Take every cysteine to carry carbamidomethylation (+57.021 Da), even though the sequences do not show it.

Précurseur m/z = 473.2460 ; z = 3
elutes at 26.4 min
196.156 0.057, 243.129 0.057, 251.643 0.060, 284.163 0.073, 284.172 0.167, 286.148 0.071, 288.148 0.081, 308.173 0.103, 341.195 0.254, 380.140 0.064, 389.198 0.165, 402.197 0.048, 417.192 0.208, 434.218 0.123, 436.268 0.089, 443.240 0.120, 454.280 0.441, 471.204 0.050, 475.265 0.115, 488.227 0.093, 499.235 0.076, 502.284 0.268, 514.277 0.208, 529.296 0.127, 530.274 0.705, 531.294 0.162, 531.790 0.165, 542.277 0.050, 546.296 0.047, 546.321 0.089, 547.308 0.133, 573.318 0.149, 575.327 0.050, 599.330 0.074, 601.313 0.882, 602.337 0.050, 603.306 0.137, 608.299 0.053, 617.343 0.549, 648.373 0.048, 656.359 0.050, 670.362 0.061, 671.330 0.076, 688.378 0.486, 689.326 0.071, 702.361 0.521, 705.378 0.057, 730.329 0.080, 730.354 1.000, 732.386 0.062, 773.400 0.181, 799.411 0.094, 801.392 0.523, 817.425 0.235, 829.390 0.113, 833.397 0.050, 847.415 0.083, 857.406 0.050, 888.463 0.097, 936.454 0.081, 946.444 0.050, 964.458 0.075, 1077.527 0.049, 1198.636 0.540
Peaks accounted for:
- 284.172: y2
- 341.195: y3
- 454.280: y4
- 617.343: y5
- 688.378: y6
- 817.425: y7
- 888.463: y8
- 288.148: b2
- 417.192: b3
- 530.274: b4
- 601.313: b5
- 730.354: b6
- 801.392: b7
- 964.458: b8
- 1077.527: b9
- 436.268: y4-18
- 799.411: y7-18
- 946.444: b8-18
- 389.198: a3
- 502.284: a4
- 573.318: a5
- 702.361: a6
- 773.400: a7
- 308.173: internal LGH
Candidates, best first:
1. MREIAEAYLGHK	99%
PTMs: none
Chemical formula: C62H100N18O18S
Theoretical neutral mass: 1416.7184 Da
Matched intensity: 66%
Bonds covered: 9 of 11
Observed mass: 1416.716 Da
Order not shown by the fragments: M1-R2, H11-K12

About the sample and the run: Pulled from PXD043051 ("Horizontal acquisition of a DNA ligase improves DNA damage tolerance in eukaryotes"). Sample: Adineta vaga. Digest: trypsin. Instrument: timsTOF Pro.